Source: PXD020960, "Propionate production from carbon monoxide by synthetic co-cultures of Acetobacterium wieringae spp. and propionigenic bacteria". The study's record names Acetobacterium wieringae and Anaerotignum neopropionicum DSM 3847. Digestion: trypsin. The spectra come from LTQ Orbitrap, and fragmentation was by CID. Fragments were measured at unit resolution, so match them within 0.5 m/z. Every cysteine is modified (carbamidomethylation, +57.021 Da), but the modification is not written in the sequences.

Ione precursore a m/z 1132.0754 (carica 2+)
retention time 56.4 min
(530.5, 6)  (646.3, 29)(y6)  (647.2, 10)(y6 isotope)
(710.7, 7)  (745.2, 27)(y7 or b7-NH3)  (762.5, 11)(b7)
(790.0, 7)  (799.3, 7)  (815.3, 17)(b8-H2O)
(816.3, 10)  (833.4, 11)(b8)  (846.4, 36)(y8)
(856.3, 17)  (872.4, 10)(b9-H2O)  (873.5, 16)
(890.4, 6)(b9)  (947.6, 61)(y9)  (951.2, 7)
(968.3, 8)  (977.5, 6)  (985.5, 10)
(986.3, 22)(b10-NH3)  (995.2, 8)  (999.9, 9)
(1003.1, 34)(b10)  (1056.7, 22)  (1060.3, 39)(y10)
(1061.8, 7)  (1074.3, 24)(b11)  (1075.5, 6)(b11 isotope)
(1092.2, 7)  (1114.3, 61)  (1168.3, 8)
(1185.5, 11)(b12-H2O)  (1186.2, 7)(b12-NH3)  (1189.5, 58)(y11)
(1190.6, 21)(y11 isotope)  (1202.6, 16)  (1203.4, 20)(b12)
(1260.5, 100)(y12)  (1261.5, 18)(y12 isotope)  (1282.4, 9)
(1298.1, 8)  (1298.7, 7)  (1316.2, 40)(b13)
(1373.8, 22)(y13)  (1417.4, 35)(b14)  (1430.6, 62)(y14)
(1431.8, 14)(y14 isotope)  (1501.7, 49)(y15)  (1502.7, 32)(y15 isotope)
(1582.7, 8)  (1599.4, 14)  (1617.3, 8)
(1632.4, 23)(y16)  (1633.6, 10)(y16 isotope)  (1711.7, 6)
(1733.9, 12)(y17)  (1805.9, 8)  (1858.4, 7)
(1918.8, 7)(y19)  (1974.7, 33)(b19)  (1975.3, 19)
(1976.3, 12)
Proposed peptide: NMVNATMAGLAELTTVEEVAAK
How sure: secure
Calculated monoisotopic mass: 2262.1236 Da
Mass error: +5.6 ppm
Bond coverage: 13 of 21
Protein's organism: Acetobacterium wieringae
Measured neutral mass: 2262.136 Da
Stretches of unproven order: N1-V3, N4-A5, T15-V16, E17-V19, A20-K22